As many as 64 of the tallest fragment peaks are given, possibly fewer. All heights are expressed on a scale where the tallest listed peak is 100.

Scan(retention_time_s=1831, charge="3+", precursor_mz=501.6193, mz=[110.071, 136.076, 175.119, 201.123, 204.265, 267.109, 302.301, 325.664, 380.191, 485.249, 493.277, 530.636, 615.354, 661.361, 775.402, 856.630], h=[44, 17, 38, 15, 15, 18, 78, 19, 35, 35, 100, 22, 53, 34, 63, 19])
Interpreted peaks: 110.071 [immonium H], 175.119 [y1], 267.109 [b2], 380.191 [b3], 485.249 [y4-NH3], 493.277 [b4], 615.354 [y5], 661.361 [b6], 775.402 [b7]
Candidates, best first:
- HEILPANLLQAQR | firm
PTMs: none
Matched intensity: 69%
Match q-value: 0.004
Residues the ladder does not order: H1-E2, P5-A6, L9-Q12

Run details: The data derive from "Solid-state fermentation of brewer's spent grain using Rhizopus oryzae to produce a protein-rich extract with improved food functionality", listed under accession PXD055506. The study covers Hordeum vulgare and Rhizopus arrhizus. The sample: treatment: solid-state fermentation with Rhizopus oryzae; material: brewer's spent grain. Proteolytic enzyme: trypsin. Peptides were fragmented with HCD and the spectra were recorded on Q Exactive HF.